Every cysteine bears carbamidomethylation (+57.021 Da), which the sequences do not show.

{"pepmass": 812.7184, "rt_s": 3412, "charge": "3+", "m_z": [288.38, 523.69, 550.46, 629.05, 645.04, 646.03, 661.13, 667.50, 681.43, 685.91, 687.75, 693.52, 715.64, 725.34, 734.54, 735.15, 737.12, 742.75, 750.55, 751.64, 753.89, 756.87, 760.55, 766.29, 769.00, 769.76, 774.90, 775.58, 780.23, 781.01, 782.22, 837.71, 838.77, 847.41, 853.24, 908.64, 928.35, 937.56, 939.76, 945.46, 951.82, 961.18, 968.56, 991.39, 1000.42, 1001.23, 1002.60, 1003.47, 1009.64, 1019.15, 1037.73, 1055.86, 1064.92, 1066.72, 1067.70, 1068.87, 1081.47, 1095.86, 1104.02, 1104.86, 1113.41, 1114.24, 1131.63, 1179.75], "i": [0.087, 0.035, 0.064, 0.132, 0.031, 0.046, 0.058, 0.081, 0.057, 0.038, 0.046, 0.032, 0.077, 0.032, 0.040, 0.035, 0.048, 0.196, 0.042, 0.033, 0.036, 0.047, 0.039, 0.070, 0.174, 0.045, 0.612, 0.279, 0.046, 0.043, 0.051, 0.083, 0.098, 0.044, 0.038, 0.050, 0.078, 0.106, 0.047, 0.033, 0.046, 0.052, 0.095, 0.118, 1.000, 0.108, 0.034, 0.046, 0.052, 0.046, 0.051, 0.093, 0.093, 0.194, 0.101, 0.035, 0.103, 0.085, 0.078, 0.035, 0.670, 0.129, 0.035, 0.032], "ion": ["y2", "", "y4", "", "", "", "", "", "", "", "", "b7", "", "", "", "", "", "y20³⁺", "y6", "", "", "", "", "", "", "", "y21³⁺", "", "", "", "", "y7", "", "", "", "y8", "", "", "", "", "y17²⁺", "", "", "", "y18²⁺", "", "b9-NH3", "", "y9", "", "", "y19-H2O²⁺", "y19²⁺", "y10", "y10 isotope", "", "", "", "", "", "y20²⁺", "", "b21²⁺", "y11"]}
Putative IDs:
- NPPEPGTYYTHLGTASSLM(ox)DLR: 0.99
Formula: C106H162N28O36S; Monoisotopic mass: 2435.1427 Da; Precursor mass error: -3.8 ppm; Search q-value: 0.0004; Protein: Methylcytosine dioxygenase TET (Tet, M9NEY8); Position in protein: 1646-1667; Protein's organism: Drosophila melanogaster

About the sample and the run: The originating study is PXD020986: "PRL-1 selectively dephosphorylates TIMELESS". Species sampled: Drosophila melanogaster. Sample conditions: strain: S2; material: cells, immunoprecipitated gel band. Protease: trypsin. Acquired on LTQ Orbitrap Elite with CID. Expect fragment mass errors of up to 0.5 m/z.